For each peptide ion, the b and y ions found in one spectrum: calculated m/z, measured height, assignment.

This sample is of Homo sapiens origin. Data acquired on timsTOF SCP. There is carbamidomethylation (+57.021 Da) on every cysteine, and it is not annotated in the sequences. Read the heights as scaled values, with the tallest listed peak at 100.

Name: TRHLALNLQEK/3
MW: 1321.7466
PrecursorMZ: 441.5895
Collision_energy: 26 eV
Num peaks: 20
254.653 37 b4^2
258.156 25 b2
259.153 21 y4^2
276.155 46 y2
290.172 69 b5^2
346.714 37 b6^2
372.716 53 y6^2
395.215 100 b3
403.735 69 b7^2
404.214 44 y3
460.277 38 b8^2
508.299 18 b4
517.298 27 y4
524.307 29 b9^2
579.336 25 b5
631.341 47 y5
692.420 12 b6
744.425 45 y6
806.463 16 b7
815.462 3 y7

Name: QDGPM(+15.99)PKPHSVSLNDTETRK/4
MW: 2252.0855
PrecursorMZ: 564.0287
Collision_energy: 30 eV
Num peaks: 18
317.680 40 y5^2
404.262 35 y3
432.215 28 y7^2
488.757 100 y8^2
532.273 61 y9^2
533.304 27 y4
545.202 34 b5
625.323 33 y11^2
634.352 32 y5
639.301 45 b12^2
695.843 42 b13^2
742.379 34 y13^2
749.379 22 y6
810.378 26 b15^2
854.952 15 y15^2
863.422 22 y7
976.506 38 y8
1063.538 7 y9

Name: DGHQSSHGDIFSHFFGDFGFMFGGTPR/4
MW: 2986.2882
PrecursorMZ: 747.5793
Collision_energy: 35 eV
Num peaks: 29
272.172 10 y2
317.669 26 y6^2
373.219 22 y3
375.152 38 b7^2
383.189 35 y7^2
430.241 26 y4
438.173 24 b4
456.723 39 y8^2
461.176 29 b9^2
487.262 83 y5
517.718 18 b10^2
525.205 25 b5
634.331 100 y6
634.768 27 b12^2
703.298 16 b13^2
749.296 12 b7
765.371 31 y7
776.832 33 b14^2
850.366 16 b15^2
912.440 31 y8
921.345 32 b9
936.390 26 b17^2
969.461 15 y9
1009.924 24 b18^2
1034.429 18 b10
1038.435 25 b19^2
1111.969 44 b20^2
1181.497 12 b11
1268.529 6 b12

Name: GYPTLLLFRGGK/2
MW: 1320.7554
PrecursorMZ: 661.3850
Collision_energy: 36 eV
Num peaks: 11
417.257 86 y4
419.193 83 b4
564.325 95 y5
645.361 61 b6
677.409 100 y6
758.445 65 b7
790.493 77 y7
903.577 92 y8
1004.625 61 y9
1061.614 98 b9
1101.678 78 y10

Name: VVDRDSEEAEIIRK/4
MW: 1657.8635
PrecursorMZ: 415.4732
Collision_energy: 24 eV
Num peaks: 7
416.298 95 y3
529.382 94 y4
658.425 94 y5
729.462 60 y6
858.504 100 y7
987.547 11 y8
1001.453 76 b9

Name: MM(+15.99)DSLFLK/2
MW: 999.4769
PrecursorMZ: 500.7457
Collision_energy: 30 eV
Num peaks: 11
260.197 76 y2
279.083 59 b2
394.110 59 b3
407.265 35 y3
481.142 36 b4
520.349 44 y4
594.226 31 b5
607.381 73 y5
722.408 100 y6
741.295 38 b6
869.444 57 y7

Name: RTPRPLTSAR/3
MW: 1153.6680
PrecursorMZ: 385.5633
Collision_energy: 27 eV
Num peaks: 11
256.159 62 b4^2
333.188 57 y3
400.741 83 y7^2
434.236 66 y4
449.267 100 y8^2
455.267 64 b8^2
490.785 61 b9^2
499.791 83 y9^2
511.310 46 b4
547.320 95 y5
644.373 96 y6

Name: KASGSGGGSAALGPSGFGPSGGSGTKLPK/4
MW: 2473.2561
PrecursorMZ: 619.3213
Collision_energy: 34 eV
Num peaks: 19
244.166 87 y2
488.246 60 b6
514.790 100 y11^2
543.301 84 y12^2
545.268 9 b7
602.289 18 b8
643.414 66 y6
688.862 78 y15^2
689.321 58 b9
737.388 93 y16^2
760.358 54 b10
765.899 88 y17^2
787.467 47 y8
831.396 73 b11
844.489 42 y9
931.521 23 y10
944.480 78 b12
1028.573 42 y11
1085.595 60 y12

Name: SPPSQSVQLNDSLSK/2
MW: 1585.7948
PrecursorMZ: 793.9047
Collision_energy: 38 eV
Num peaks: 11
282.145 93 b3
434.261 62 y4
497.235 55 b5
549.288 78 y5
584.267 36 b6
663.331 39 y6
683.336 60 b7
776.415 34 y7
811.394 50 b8
904.473 100 y8
1402.717 47 y13